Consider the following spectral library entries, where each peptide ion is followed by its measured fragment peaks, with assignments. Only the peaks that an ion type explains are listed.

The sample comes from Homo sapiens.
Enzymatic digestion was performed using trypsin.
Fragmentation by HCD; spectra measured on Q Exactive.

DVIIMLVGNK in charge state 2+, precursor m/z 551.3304
84.082 (0.081) (imm. K-NH3)
86.097 (1.000) (imm. L/I)
129.103 (0.141) (y1-H2O)
147.115 (0.097) (y1)
187.110 (0.377) (a2)
215.104 (0.268) (b2)
318.184 (0.100) (y3)
328.189 (0.134) (b3)
358.223 (0.069) (internal-IIM)
417.252 (0.103) (y4)
530.334 (0.065) (y5)
661.379 (0.213) (y6)
774.467 (0.186) (y7)
887.557 (0.108) (y8)
Certainty: firm, 99%